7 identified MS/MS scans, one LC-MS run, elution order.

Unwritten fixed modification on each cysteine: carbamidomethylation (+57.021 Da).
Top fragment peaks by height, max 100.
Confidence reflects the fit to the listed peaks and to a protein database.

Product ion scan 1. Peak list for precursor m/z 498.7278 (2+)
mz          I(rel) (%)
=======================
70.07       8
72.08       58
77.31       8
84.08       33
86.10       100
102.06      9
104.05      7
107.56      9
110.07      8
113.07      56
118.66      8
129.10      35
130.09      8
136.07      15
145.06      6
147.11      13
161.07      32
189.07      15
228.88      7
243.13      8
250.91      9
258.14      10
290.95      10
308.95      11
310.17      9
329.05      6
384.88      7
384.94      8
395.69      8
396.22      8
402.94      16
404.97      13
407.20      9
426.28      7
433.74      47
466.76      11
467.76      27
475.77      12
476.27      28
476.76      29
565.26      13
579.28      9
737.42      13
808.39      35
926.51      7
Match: GMGSVSAMEK, 0.90
Intensity explained: 36% | Protein's organism: Bacillus atrophaeus
Annotation:
y1	147.11
y3	407.20
y5	565.26
y8	808.39
b2	189.07
y1-H2O	129.10
y1-NH3	130.09
y2-H2O	258.14
y8-H2O++	395.69
a2	161.07
imm V	72.08
imm K-NH3	84.08
imm E	102.06
imm M	104.05

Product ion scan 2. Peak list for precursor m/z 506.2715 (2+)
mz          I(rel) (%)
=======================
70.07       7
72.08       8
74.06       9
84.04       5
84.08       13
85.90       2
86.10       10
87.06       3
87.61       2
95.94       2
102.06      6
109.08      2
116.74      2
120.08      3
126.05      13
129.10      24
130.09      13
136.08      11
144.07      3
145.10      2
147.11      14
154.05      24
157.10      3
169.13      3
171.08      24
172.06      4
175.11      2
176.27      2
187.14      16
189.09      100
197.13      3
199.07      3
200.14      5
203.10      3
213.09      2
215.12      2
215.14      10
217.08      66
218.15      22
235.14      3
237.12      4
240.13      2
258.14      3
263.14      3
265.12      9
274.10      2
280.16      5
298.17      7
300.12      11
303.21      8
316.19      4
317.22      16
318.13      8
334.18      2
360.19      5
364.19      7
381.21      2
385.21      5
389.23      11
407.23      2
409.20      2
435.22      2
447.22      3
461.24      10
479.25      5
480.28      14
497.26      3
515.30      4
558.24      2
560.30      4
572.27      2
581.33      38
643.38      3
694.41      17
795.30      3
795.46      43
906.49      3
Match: SETLTYVAK, 0.99
Intensity explained: 76% | Protein's organism: Bacillus atrophaeus
Annotation:
y1	147.11
y2	218.15
y3	317.22
y4	480.28
y5	581.33
y6	694.41
y7	795.46
b2	217.08
b3	318.13
y1-H2O	129.10
y1-NH3	130.09
y2-H2O	200.14
y7-H2O++	389.23
y8-H2O	906.49
b2-H2O	199.07
b3-H2O	300.12
a2	189.09
prec-H2O++	497.26
int. TL-CO	187.14
int. TL-H2O	197.13
int. TL	215.14
int. YV-CO	235.14
int. TY-CO	237.12
int. YV	263.14
int. TY	265.12
int. TLT-H2O	298.17
int. TLT	316.19
int. YVA	334.18
int. TYV	364.19
int. TYVA	435.22
int. TLTY	479.25
imm V	72.08
imm T	74.06
imm E-H2O	84.04
imm K-NH3	84.08
imm L/I	86.10
imm E	102.06
imm Y	136.08

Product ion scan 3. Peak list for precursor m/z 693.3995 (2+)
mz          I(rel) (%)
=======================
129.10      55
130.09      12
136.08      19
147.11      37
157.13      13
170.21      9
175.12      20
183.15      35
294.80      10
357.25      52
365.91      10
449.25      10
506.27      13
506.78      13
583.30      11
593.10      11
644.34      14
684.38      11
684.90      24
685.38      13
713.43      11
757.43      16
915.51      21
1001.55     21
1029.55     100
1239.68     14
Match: RPNYILGTNPIK, 0.90
Intensity explained: 67% | Protein's organism: Bacillus atrophaeus
Annotation:
y1	147.11
y3	357.25
b5	644.34
b6	757.43
b8	915.51
b9	1029.55
b11	1239.68
y1-H2O	129.10
y1-NH3	130.09
b8-H2O++	449.25
b9-H2O++	506.27
a9	1001.55
imm Y	136.08

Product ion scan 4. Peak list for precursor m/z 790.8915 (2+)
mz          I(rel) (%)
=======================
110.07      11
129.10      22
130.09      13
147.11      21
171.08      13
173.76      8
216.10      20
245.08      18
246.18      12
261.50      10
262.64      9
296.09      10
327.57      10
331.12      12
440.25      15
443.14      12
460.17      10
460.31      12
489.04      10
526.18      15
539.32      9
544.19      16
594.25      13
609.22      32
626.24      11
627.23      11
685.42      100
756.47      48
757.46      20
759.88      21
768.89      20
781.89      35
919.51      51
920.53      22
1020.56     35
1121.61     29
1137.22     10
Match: QSDETTYAPQTIVK, 0.99
Intensity explained: 66% | Protein's organism: Bacillus atrophaeus
Annotation:
y1	147.11
y2	246.18
y4	460.31
y6	685.42
y7	756.47
y8	919.51
y9	1020.56
y10	1121.61
b2	216.10
b3	331.12
b4	460.17
y1-H2O	129.10
y1-NH3	130.09
b4-NH3	443.14
b5-NH3	544.19
prec-H2O++	781.89
int. DE	245.08
int. PQTI	440.25
int. PQTIV	539.32

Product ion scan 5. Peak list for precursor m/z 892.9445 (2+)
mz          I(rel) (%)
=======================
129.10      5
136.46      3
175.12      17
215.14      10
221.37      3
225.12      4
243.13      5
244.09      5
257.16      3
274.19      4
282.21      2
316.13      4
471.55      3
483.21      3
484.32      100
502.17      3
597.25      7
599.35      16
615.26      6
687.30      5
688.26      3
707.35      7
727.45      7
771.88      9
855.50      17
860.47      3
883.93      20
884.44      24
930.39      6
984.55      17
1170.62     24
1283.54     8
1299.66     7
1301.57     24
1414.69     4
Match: EIENEWEQKDPLVR, 0.99
Intensity explained: 90% | Protein's organism: Bacillus atrophaeus
Annotation:
y1	175.12
y2	274.19
y4	484.32
y5	599.35
y6	727.45
y7	855.50
y8	984.55
y9	1170.62
y10	1299.66
y11++	707.35
y12++	771.88
b2	243.13
b5	615.26
b7	930.39
b10	1301.57
y2-NH3	257.16
b2-H2O	225.12
b5-H2O	597.25
b10-H2O	1283.54
a2	215.14
prec-H2O++	883.93
prec-NH3++	884.44
int. EN	244.09
int. EW	316.13

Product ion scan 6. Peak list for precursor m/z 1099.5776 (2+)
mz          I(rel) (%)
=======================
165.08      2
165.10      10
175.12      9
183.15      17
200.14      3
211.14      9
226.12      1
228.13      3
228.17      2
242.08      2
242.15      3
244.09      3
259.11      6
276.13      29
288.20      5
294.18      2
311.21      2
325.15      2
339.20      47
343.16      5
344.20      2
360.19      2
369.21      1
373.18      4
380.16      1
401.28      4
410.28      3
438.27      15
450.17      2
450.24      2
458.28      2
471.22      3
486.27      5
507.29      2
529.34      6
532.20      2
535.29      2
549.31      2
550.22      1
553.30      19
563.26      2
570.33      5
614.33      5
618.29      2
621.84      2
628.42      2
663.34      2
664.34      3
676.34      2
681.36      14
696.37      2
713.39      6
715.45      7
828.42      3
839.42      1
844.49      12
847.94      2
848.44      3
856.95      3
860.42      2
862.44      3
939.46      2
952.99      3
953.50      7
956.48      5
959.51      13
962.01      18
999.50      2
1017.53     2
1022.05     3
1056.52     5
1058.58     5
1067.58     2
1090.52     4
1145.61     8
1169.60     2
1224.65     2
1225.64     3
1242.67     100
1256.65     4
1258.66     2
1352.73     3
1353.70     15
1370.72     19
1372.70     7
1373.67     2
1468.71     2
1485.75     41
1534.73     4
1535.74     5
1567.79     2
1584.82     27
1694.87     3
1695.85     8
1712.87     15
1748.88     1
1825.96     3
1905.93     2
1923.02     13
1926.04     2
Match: FQPIQVDQPSVDESVQILR, 0.99
Intensity explained: 83% | Protein's organism: Bacillus atrophaeus
Annotation:
y1	175.12
y2	288.20
y3	401.28
y4	529.34
y5	628.42
y6	715.45
y7	844.49
y8	959.51
y9	1058.58
y10	1145.61
y11	1242.67
y11++	621.84
y12	1370.72
y13	1485.75
y14	1584.82
y15	1712.87
y15++	856.95
y16	1825.96
y17	1923.02
y17++	962.01
b2	276.13
b3	373.18
b4	486.27
b5	614.33
b6	713.39
b7	828.42
b8	956.48
y11-H2O	1224.65
y11-NH3	1225.64
y12-H2O	1352.73
y12-NH3	1353.70
y13-NH3	1468.71
y14-NH3	1567.79
y15-H2O	1694.87
y15-NH3	1695.85
y15-H2O++	847.94
y15-NH3++	848.44
y17-H2O++	952.99
y17-NH3++	953.50
y18-NH3++	1017.53
b2-NH3	259.11
b6-NH3	696.37
b8-NH3	939.46
a4	458.28
int. PI-CO	183.15
int. QV-CO	200.14
int. PI	211.14
int. QP	226.12
int. QV	228.13
int. IQ	242.15
int. DQ	244.09
int. QPI	339.20
int. QVD	343.16
int. PIQV	438.27
int. QVDQ	471.22
int. PIQVD	553.30
int. PIQVDQ	681.36

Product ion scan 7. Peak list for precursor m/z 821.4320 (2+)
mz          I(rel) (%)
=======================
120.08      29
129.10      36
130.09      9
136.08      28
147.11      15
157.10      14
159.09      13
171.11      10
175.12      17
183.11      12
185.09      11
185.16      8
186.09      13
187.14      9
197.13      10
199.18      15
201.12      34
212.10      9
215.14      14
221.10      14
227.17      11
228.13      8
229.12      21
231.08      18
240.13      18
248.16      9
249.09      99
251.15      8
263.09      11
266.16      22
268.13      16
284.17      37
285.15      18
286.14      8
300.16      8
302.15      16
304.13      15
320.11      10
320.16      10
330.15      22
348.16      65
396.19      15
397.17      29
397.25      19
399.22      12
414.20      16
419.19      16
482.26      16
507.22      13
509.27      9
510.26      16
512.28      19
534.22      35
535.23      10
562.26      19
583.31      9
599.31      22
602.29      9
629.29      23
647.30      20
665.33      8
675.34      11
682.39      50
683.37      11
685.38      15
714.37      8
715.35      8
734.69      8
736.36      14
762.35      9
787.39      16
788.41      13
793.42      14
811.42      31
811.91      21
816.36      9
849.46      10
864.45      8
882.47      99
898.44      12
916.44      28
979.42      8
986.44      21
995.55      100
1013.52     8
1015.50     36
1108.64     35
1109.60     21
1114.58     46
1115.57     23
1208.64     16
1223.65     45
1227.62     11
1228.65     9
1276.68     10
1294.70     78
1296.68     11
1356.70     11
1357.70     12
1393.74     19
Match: M[Oxidation]TVADIIAEGLDIHK, 0.99
Intensity explained: 56% | Protein's organism: Bacillus atrophaeus
Annotation:
y1	147.11
y2	284.17
y3	397.25
y4	512.28
y6	682.39
y7	811.42
y8	882.47
y9	995.55
y10	1108.64
y11	1223.65
y12	1294.70
y13	1393.74
b2	249.09
b3	348.16
b4	419.19
b5	534.22
b6	647.30
y1-H2O	129.10
y1-NH3	130.09
y2-H2O	266.16
y7-H2O	793.42
y8-H2O	864.45
y12-H2O	1276.68
b2-CH4SO	185.09
b2-H2O	231.08
b3-H2O	330.15
b6-CH4SO	583.31
b6-H2O	629.29
a2	221.10
a3	320.16
int. VA	171.11
int. TV-H2O	183.11
int. II-CO	199.18
int. TV	201.12
int. II	227.17
int. DI	229.12
int. IH	251.15
int. VAD	286.14
int. ADI	300.16
int. VADI	399.22

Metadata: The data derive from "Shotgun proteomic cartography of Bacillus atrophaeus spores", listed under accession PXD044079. The origin of the sample is Bacillus atrophaeus ATCC 9372. Sample details: strain: ATCC 9372; material: spores; extract: SDS-PAGE single band, trypsin digest. The protease used was trypsin. Acquisition instrument: Q Exactive HF.